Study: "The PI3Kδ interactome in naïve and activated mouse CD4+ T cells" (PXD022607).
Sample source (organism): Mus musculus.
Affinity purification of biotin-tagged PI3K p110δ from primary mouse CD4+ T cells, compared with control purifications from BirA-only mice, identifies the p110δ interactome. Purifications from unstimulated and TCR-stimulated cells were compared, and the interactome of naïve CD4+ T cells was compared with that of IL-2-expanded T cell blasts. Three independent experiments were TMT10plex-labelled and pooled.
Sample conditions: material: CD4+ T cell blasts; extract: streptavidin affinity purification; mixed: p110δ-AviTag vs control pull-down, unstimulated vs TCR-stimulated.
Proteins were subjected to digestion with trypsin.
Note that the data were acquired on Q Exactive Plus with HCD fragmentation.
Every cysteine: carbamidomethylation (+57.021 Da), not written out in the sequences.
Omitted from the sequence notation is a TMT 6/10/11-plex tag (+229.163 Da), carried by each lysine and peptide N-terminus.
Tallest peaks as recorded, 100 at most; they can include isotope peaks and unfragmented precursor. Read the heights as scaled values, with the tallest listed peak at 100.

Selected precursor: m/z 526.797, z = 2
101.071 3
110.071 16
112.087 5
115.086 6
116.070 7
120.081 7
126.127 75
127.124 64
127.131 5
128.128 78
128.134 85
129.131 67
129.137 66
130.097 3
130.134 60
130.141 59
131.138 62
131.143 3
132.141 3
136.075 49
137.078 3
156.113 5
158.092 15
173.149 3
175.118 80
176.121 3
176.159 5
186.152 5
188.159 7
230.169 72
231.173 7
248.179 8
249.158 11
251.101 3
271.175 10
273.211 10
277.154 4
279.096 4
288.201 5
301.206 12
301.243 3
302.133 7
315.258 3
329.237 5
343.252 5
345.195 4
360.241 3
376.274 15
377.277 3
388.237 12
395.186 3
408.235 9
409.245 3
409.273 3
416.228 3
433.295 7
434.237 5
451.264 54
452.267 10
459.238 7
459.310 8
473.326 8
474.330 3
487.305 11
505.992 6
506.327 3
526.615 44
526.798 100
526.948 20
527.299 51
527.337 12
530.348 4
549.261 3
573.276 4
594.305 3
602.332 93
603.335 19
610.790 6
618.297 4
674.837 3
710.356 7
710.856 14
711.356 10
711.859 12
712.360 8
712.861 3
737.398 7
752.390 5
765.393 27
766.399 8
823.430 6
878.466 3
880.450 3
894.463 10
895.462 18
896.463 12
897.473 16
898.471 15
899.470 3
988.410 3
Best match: ASVDYIR
ID confidence: 99%
Alternatives: none
Calculated mass: 1051.5865 Da; Share of listed intensity explained: 77%; Observed mass: 1051.579 Da; Order not shown by the fragments: none
Assigned peaks:
immonium R-NH3 112.087
reporter 126.127
reporter 127.124
reporter 127.131
reporter 128.128
reporter 128.134
reporter 129.131
reporter 129.137
reporter 130.134
reporter 130.141
reporter 131.138
reporter 131.143
reporter 13C 132.141
immonium Y 136.075
immonium Y 13C 137.078
y1-NH3 158.092
y1 175.118
y1 13C 176.121
tag ion 230.169
tag ion 13C 231.173
int. YI-CO 249.158
int. DY-CO 251.101
y2-NH3 271.175
a1 273.211
int. YI 277.154
int. DY 279.096
y2 288.201
b1 301.206
int. SVD 302.133
a2 360.241
b2 388.237
y3-NH3 434.237
y3 451.264
y3 13C 452.267
a3 459.310
b3 487.305
parent++ 526.798
parent++ 13C 527.299
y4-NH3 549.261
b4 602.332
b4 13C 603.335
a5 737.398
y6 752.390
b5 765.393
b5 13C 766.399